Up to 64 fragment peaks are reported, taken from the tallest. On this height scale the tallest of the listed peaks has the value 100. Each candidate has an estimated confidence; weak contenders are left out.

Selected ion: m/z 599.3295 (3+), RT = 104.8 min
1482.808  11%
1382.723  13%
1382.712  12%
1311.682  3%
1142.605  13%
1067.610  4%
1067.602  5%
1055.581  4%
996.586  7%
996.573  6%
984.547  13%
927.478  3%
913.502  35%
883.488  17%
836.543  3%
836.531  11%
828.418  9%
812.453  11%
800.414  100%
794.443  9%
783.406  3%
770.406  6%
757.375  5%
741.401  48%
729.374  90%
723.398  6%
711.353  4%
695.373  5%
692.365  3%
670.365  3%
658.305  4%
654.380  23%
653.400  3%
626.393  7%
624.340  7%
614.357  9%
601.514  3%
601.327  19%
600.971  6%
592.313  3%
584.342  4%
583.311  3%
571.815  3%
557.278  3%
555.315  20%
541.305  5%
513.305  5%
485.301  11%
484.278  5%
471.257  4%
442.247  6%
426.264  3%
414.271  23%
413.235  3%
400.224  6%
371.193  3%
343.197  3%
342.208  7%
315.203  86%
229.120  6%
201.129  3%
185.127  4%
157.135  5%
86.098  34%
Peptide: LDIAAAVSAALADEAVPAK (99%)
Error: -3.4 ppm | Explained intensity: 77% | Bonds covered: 15 of 18
Fragment ions: 86.098 immonium L/I | 157.135 int IA-CO | 185.127 int IA | 229.120 b(2) | 315.203 y(3) | 342.208 b(3) | 343.197 int SAAL | 371.193 int DIAA | 413.235 b(4) | 414.271 y(4) | 484.278 b(5) | 485.301 y(5) | 555.315 b(6) | 571.815 y(12)++ | 614.357 y(6) | 654.380 b(7) | 692.365 y(15)++ | 711.353 y(7)-H2O | 723.398 b(8)-H2O | 729.374 y(7) | 741.401 b(8) | 794.443 b(9)-H2O | 800.414 y(8) | 812.453 b(9) | 883.488 b(10) | 913.502 y(9) | 984.547 y(10) | 996.573 b(11) | 1055.581 y(11) | 1067.610 b(12) | 1142.605 y(12) | 1311.682 b(14) | 1382.712 b(15)

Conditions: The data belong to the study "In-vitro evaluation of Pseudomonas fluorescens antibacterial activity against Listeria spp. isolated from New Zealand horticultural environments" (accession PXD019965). Organism of origin: Pseudomonas fluorescens. Sample details: material: cells; medium: BHI broth; time: 24 h growth; extract: whole-cell lysate, tryptic digest. Protease for the digest: trypsin. The spectra were recorded on TripleTOF 6600.